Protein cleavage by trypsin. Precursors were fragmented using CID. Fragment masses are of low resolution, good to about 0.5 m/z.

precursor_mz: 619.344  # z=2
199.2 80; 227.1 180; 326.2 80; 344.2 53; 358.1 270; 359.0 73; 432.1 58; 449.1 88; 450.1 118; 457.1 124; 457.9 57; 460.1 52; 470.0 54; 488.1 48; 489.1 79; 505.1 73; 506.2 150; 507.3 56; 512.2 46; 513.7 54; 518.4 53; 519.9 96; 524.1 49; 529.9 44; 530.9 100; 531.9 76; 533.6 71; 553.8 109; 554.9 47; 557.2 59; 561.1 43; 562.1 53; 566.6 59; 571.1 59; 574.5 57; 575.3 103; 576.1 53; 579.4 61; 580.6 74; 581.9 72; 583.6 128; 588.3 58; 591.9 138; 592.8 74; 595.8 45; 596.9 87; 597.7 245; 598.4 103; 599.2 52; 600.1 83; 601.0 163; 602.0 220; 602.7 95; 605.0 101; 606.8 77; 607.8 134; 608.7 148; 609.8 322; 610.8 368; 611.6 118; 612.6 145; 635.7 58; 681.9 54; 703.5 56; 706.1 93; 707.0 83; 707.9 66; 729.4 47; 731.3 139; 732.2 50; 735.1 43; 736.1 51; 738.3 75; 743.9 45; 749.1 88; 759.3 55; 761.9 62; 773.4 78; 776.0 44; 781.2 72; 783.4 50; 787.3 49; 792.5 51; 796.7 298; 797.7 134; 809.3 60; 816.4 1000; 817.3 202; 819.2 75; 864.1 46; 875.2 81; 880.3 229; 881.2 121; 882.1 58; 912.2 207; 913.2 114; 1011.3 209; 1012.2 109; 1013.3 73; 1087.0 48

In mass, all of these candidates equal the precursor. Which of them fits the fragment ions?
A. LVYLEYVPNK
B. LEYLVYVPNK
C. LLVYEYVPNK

Answer: C

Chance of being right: 95%
Peak labels:
a2 199.2
b2 227.1
b3 326.2
y3 358.1
y3 isotope 359.0
y4 457.1
b4 489.1
y8 2+ 506.2
b5-H2O 600.1
y6-H2O 731.3
y6 749.1
b6 781.2
b7 880.3
b7 isotope 881.2
y7 912.2
y7 isotope 913.2
y8 1011.3
y8 isotope 1012.2